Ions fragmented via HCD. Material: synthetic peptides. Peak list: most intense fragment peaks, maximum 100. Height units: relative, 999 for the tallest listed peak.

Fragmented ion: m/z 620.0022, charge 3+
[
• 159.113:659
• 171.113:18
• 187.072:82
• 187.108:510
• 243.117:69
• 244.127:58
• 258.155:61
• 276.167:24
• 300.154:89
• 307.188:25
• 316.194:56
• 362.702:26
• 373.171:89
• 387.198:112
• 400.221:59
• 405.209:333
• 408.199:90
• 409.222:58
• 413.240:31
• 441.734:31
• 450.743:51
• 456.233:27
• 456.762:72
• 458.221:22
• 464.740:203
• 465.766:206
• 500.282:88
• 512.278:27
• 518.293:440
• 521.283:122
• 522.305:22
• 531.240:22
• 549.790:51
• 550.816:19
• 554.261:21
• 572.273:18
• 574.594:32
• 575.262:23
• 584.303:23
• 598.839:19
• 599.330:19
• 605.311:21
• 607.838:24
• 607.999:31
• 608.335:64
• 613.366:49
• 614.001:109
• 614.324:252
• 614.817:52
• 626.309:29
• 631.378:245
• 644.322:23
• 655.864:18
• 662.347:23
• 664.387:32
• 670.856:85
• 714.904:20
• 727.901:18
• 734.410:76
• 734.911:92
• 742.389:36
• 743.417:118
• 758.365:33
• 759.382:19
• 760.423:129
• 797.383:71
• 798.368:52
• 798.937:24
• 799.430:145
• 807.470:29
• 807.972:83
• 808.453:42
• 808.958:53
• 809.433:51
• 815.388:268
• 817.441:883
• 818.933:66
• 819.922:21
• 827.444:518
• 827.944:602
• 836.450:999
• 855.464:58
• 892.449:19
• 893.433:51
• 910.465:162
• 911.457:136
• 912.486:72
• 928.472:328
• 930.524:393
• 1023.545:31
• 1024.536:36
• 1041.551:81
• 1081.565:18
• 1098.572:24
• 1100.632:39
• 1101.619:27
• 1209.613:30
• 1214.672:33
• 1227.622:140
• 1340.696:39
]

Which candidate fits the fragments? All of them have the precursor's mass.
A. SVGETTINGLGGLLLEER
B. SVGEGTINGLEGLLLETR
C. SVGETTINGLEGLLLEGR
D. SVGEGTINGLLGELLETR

D = SVGEGTINGLLGELLETR.

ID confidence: 99%
Fragment matches: 836.450: y16(2+) | 817.441: y7 | 159.113: a2 | 827.944: y16-NH3(2+) | 827.444: y16-H2O(2+) | 187.108: b2 | 518.293: y4 | 930.524: y8 | 405.209: y3 | 928.472: b10 | 815.388: b9 | 614.324: parent-NH3(3+) | 631.378: y5 | 465.766: y8(2+) | 910.465: b10-H2O | 799.430: y7-H2O | 1227.622: b13 | 911.457: b10-NH3 | 760.423: y6 | 743.417: y14(2+) | 387.198: y3-H2O | 614.001: parent-H2O(3+) | 734.911: y14-NH3(2+) | 300.154: int(LGE) | 373.171: b4 | 500.282: y4-H2O | 187.072: int(GE) | 1041.551: b11 | 734.410: y14-H2O(2+) | 456.762: y8-H2O(2+) | 797.383: b9-H2O | 258.155: y2-H2O | 400.221: y7-H2O(2+) | 409.222: y7(2+) | 244.127: b3 | 316.194: y5(2+) | 798.368: b9-NH3 | 613.366: y5-H2O | 1100.632: y10 | 1340.696: b14 | 1024.536: b11-NH3 | 758.365: b8 | 1214.672: y11 | 664.387: y12(2+) | 413.240: int(LLGE) | 1023.545: b11-H2O | 1209.613: b13-H2O | 626.309: b7-H2O | 307.188: y5-H2O(2+) | 607.838: y11(2+) | 276.167: y2 | 1098.572: b12 | 798.937: y15-H2O(2+) | 644.322: b7 | 531.240: b6 | 522.305: y9(2+) | 714.904: y13(2+) | 599.330: y11-NH3(2+) | 550.816: y10(2+) | 598.839: y11-H2O(2+) | 171.113: int(GL) | 655.864: y12-NH3(2+) | 1081.565: b12-NH3